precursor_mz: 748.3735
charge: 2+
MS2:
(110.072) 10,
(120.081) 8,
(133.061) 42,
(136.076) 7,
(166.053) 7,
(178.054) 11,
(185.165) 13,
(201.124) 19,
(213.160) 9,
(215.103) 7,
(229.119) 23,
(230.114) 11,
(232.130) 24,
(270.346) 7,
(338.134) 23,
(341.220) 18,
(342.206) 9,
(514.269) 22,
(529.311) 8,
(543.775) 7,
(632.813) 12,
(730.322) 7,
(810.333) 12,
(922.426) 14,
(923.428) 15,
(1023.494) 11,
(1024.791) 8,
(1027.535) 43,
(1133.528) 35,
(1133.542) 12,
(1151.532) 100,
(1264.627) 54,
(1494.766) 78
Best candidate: DLIDEGHAATQLVN - 0.99
Modified residues: none
Monoisotopic mass: 1494.7314 Da
Explained intensity: 62%
Cleavages seen: 7 of 13
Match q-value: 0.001
Source protein: Replication factor C subunit 4 (RFC4, P35249)
Measured neutral mass: 1494.732 Da
Termini: one end was not made by the enzyme
Order not fixed by the main ion series: D1-L2, D4-A9
Matched peaks: immonium H at 110.07 | y1 at 133.06 | int LV-CO at 185.17 | a2 at 201.12 | int LV at 213.16 | y2-NH3 at 215.10 | b2 at 229.12 | int TQ at 230.11 | y2 at 232.13 | int QLV at 341.22 | b3 at 342.21 | b12^2 at 632.81 | b9 at 922.43 | b9 iso1 at 923.43 | b10 at 1023.49 | b11-H2O at 1133.53 | b11 at 1151.53 | b12 at 1264.63

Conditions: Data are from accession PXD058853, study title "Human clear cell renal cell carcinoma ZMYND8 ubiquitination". The sample derives from Homo sapiens. The study asks how the ubiquitin ligase adaptor SPOP modifies ZMYND8 in clear cell renal cell carcinoma and drives mTOR inhibitor resistance. For this dataset, tagged ZMYND8 was co-expressed with ubiquitin and SPOP in 293T cells and immunopurified (anti-HA or anti-Flag) to map ubiquitination sites. Experimental condition: strain: HEK293T; material: cell lysate immunoprecipitate; genotype: overexpression of tagged ZMYND8, ubiquitin and SPOP. Protein digestion was performed with trypsin. The instrument in this experiment was LTQ Orbitrap Elite. Peaks come from MaxQuant's processed lists, in which most multiply charged fragments are given as 1+.